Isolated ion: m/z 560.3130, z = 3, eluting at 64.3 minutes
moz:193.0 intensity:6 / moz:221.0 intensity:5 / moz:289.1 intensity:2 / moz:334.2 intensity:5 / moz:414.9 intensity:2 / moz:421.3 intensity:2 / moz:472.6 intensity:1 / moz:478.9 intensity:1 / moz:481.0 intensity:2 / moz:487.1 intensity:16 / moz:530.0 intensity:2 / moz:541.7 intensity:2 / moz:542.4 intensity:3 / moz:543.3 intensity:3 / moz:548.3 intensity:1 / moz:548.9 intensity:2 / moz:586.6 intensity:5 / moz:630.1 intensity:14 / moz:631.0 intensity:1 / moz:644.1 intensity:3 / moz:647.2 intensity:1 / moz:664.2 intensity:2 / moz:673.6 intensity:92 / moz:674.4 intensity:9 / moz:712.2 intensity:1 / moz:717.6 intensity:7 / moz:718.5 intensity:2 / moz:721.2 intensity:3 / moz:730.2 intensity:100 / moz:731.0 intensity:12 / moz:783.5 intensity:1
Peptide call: GYISSLDDIKEVVLK
Reliability: 99%
Other candidates: none
Elemental formula: C76H127N17O25 | Monoisotopic mass: 1677.9189 Da | Explained intensity: 80% | Bond coverage: 5 of 14 | Observed mass: 1677.917 Da | Residues whose order the peaks leave open: G1-Y2, L6-D8, I9-K15
Labelled peaks:
mz,ion
414.9,y7++
586.6,y10++
630.1,y11++
673.6,y12++
730.2,y13++
487.1,y13+++
221.0,b2
334.2,b3
421.3,b4
193.0,a2

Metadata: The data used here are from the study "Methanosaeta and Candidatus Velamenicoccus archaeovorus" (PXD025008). Recorded for this sample: run type: fraction series; organism: Methanosaeta and Candidatus Velamenicoccus archaeovorus (enrichment culture); material: cells; medium: methanogenic medium with limonene as carbon source; extract: 10 000 S pellet (10kS cells); fraction: gel slice 01. Proteolysis was carried out with trypsin. Peptides were fragmented with CID and the spectra were recorded on LTQ Orbitrap Velos. Fragment m/z values are accurate only to about 0.5.